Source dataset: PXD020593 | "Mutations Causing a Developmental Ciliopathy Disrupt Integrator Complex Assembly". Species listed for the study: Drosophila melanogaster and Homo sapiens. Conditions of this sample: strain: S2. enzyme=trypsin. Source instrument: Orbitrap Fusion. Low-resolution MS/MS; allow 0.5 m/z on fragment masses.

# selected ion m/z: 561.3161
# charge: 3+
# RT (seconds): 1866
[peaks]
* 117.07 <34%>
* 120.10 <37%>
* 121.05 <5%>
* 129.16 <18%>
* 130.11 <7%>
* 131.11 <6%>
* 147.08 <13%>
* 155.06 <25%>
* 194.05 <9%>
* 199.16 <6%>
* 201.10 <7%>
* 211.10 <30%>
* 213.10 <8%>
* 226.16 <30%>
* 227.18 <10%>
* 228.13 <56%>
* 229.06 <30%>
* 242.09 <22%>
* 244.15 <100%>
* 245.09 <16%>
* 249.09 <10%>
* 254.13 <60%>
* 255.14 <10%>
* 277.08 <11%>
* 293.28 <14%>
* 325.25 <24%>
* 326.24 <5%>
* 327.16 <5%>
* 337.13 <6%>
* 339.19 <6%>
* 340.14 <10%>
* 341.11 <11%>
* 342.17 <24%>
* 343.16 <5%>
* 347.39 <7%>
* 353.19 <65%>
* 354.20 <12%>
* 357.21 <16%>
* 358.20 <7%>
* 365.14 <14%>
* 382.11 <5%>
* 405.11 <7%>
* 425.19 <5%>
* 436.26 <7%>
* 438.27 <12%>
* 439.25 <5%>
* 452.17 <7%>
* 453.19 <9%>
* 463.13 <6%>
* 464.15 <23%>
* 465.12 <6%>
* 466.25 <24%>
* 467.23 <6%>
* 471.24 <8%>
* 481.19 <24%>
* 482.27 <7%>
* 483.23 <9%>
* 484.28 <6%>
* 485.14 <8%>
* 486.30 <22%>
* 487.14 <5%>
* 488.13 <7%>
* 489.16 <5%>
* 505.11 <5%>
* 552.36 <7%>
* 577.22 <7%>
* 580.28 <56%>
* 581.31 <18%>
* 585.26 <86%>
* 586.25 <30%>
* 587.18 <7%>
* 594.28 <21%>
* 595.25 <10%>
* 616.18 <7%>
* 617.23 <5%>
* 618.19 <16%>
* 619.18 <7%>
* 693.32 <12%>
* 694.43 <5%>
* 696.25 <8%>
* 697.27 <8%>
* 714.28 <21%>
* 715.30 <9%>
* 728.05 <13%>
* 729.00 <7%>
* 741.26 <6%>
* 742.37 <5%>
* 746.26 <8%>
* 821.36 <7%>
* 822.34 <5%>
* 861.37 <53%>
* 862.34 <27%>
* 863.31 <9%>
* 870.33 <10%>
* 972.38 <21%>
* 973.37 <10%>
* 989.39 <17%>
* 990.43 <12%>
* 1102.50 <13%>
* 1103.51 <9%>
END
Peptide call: VQPGVVLQFEPMLPK
Certainty: secure
Other contenders: -
Modifications: none | Elemental formula: C79H128N18O20S | Theoretical neutral mass: 1680.9273 Da | Share of listed intensity explained: 52% | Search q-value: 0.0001 | Taxon: Drosophila melanogaster | Observed mass: 1680.926 Da
What each peak is: F immonium 120.10, y1 147.08, b2 228.13, y2 244.15, y5(2+) 293.28, b3 325.25, y3-H2O 339.19, y3-NH3 340.14, y3 357.21, b4-NH3 365.14, b4 382.11, a5 453.19, b5-NH3 464.15, b5-NH3 M+1 465.12, y4-NH3 471.24, b5 481.19, b5 M+1 482.27, y8-H2O(2+) 486.30, y4 488.13, b6 580.28, b6 M+1 581.31, y5 585.26, y5 M+1 586.25, b7 693.32, b7 M+1 694.43, y6-NH3 697.27, y6 714.28, y6 M+1 715.30, y13(2+) 728.05, b8 821.36, y7 861.37, y7 M+1 862.34, y8-NH3 972.38, y8-NH3 M+1 973.37, y8 989.39, y8 M+1 990.43, y9 1102.50, y9 M+1 1103.51